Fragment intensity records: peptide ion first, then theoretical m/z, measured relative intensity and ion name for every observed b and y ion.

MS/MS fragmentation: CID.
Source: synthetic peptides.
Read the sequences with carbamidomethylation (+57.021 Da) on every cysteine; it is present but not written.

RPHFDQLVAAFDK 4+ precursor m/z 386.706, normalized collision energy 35
(447.733 9999) b7++
(551.282 8324) y5
(331.847 6318) b8+++
(497.267 4326) b8++
(532.785 2126) b9++
(276.145 1588) y5++
(480.245 1557) y4
(409.208 1330) y3
(391.191 1201) b6++
(391.220 1201) b3
(355.526 1039) b9+++
(298.824 736) b7+++
(254.161 702) b2
(240.626 525) y4++
(325.679 392) y6++
(650.351 300) y6
(568.304 150) b10++
(379.205 145) b10+++
(262.140 92) y2
(781.374 71) b6
(327.161 65) b5++
(653.315 55) b5
(147.113 50) y1
(205.108 50) y3++
(894.458 40) b7
(466.570 22) b12+++
(446.250 19) y8++
(538.288 14) b4
(196.114 9) b3++
(382.221 8) y7++
(269.648 7) b4++
(180.101 6) b4+++
(993.526 4) b8
(577.298 4) y10++
(131.078 3) b3+++
(763.435 3) y7
(218.443 3) b5+++
(503.764 2) y9++
(645.828 1) y11++

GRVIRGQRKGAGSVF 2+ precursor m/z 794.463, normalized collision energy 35
(711.924 9999) b14++
(1006.543 9364) y10
(665.362 5878) y7
(526.333 4228) b9++
(581.826 3969) y11++
(582.383 3969) b5
(767.464 2746) b7
(639.405 1676) b6
(618.873 1661) b12++
(923.565 1594) b8
(765.952 1460) y14++
(1374.796 1097) y13
(949.521 904) y9
(590.363 715) b11++
(821.463 684) y8
(426.282 575) b4
(662.389 550) b13++
(265.155 399) y2
(554.844 365) b10++
(313.198 350) b3
(537.267 345) y6
(409.208 339) y4
(480.245 202) y5
(1275.728 181) y12
(1051.660 171) b9
(1162.644 114) y11
(1108.681 105) b10

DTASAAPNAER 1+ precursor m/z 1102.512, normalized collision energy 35
(987.485 9999) y10
(586.294 473) y5
(886.438 325) y9
(657.331 313) y6
(728.321 270) b8
(728.369 270) y7
(815.401 251) y8
(517.225 127) b6
(928.401 86) b10
(375.151 73) b4
(375.199 73) y3
(489.242 38) y4
(799.358 29) b9
(446.188 20) b5
(614.278 7) b7

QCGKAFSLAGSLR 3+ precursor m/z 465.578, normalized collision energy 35
(432.257 9999) y4
(446.721 9086) b8++
(503.294 6054) y5
(553.819 1931) y11++
(554.266 1931) b11++
(616.378 1047) y6
(482.239 1028) b9++
(375.235 934) y3
(252.150 723) y5++
(703.410 551) y7
(352.208 533) y7++
(308.692 523) y6++
(633.835 458) y12++
(545.250 366) b5
(474.213 356) b4
(289.096 340) b2
(288.203 291) y2
(175.119 228) y1
(461.261 205) y9++
(346.118 179) b3
(390.179 164) b7++
(525.309 129) y10++
(779.350 105) b7
(692.318 102) b6
(610.808 79) b12++
(425.743 48) y8++
(273.129 35) b5++
(892.435 31) b8
(850.478 25) y8
(921.515 16) y9